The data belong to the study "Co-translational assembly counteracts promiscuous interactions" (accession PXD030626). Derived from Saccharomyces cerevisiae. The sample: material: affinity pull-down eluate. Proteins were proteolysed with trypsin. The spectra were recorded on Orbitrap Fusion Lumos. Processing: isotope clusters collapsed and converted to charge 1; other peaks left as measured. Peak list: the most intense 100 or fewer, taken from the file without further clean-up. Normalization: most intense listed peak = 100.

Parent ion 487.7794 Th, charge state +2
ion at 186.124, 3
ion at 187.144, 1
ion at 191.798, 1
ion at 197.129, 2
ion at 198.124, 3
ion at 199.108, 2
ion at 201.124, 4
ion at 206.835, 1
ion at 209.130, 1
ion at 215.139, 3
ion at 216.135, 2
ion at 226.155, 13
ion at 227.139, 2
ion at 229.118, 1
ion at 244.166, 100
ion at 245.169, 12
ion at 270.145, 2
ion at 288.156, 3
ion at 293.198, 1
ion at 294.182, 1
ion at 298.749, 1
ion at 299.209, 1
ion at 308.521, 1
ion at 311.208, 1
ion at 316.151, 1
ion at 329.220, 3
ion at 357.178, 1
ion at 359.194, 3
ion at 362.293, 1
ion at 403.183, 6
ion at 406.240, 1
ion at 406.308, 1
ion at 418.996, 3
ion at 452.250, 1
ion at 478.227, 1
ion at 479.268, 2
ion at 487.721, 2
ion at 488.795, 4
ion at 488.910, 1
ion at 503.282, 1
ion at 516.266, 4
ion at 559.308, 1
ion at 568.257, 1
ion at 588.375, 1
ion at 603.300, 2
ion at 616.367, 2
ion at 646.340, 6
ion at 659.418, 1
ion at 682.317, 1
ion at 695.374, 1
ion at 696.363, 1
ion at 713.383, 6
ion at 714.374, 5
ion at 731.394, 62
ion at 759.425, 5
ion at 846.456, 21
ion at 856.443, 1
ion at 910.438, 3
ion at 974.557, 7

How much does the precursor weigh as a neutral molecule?
973.544 Da, from (m/z − 1.00728) × 2.

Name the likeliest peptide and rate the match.
  KSISSLDPK: confident, 99%

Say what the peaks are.
198.124 = b2-H2O | 199.108 = b2-NH3 | 201.124 = int. SI | 216.135 = b2 | 226.155 = y2-H2O | 227.139 = y2-NH3 | 229.118 = int. LD | 244.166 = y2 | 245.169 = y2 iso1 | 270.145 = int. SIS-H2O | 288.156 = int. SIS | 311.208 = b3-H2O | 316.151 = int. SLD | 329.220 = b3 | 359.194 = y3 | 403.183 = int. SSLD | 479.268 = p-NH3++ | 503.282 = b5 | 559.308 = y5 | 588.375 = a6 | 616.367 = b6 | 646.340 = y6 | 713.383 = b7-H2O | 714.374 = b7-NH3 | 731.394 = b7 | 759.425 = y7 | 846.456 = y8 | 974.557 = p

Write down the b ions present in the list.
b2, b3, b5, b6 and b7.

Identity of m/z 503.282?
The signal at m/z 503.282 is annotated b5: the first 5 residues (KSISS), charge 1+.

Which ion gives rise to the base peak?
The peak at m/z 244.166 is the ion y2, which here means the last 2 residues (PK), charge 1+.

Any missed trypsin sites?
Total missed: 1 (after K1).